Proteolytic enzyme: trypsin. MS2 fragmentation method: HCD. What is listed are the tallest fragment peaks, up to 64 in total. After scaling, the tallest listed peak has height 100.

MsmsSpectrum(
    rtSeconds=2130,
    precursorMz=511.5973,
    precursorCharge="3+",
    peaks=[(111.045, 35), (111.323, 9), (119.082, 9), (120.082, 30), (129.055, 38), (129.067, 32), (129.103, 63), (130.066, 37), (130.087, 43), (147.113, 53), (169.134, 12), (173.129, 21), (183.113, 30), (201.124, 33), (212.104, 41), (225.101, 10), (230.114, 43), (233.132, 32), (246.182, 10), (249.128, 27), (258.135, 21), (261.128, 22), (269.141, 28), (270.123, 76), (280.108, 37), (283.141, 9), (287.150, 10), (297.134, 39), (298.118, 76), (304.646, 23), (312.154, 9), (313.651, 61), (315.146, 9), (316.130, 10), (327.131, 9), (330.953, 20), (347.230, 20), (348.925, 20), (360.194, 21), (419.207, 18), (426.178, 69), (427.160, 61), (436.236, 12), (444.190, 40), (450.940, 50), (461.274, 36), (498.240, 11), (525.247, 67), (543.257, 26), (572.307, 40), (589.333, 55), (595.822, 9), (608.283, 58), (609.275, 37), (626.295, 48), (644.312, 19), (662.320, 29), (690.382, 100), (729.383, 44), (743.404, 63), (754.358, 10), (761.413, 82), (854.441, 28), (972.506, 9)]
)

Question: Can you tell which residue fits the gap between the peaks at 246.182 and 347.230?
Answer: The interval measures 101.048 and matches threonine (T), residue mass 101.048.

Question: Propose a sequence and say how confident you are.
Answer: QWEVTQATQNTVK - firm, 99%

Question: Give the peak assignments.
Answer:
  690.382 y6
  761.413 y7
  298.118 b2-NH3
  426.178 b3-H2O
  525.247 b4-H2O
  129.103 y1-H2O
  743.404 y7-H2O
  427.160 b3-NH3
  589.333 y5
  147.113 y1
  626.295 b5-H2O
  130.087 y1-NH3
  230.114 int. TQ
  212.104 int. TQ-H2O
  444.190 b3
  572.307 y5-NH3
  297.134 b2-H2O
  461.274 y4
  201.124 int. VT
  183.113 int. VT-H2O
  543.257 b4
  173.129 int. VT-CO
  347.230 y3
  644.312 b5
  436.236 y8-H2O(2+)
  754.358 b6-H2O
  246.182 y2
  287.150 a2
  316.130 int. WE
  315.146 b2
  972.506 y9-H2O

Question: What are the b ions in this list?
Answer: b2, b3, b4 and b5.

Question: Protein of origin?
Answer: FYVE and coiled-coil domain-containing protein 1 (FYCO1, Q9BQS8), residues 301 to 313.